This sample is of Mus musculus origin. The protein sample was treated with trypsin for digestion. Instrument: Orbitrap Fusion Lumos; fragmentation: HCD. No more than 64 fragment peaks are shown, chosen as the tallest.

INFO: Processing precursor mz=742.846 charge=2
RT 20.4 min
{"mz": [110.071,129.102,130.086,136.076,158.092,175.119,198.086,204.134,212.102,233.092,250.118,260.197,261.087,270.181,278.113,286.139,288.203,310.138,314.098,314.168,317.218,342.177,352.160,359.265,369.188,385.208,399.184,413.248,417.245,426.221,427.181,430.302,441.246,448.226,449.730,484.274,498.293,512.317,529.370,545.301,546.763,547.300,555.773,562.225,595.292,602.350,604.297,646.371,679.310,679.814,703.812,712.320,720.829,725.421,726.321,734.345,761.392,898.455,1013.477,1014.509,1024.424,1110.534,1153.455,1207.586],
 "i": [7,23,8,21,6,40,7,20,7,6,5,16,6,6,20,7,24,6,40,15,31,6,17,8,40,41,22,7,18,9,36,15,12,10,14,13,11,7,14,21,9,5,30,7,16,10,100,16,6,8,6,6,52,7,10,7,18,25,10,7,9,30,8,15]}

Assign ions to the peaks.
y1 175.119
y5 547.300
y6 646.371
y7 761.392
y8 898.455
y8^2 449.730
y9 1013.477
y10 1110.534
y10^2 555.773
y11 1207.586
y11^2 604.297
b2 278.113
y1-NH3 158.092
y10-H2O^2 546.763
y11-H2O^2 595.292
b2-NH3 261.087
a2 250.118
p-NH3^2 734.345
internal-VVA 270.181
internal-PPD 310.138
internal-DVV 314.168
internal-HDV 352.160
internal-DVVA 385.208
internal-PPDHD 562.225
imm H 110.071
imm Y 136.076

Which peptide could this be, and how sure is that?
1. YNPPDHDVVAMAR: strong, 90%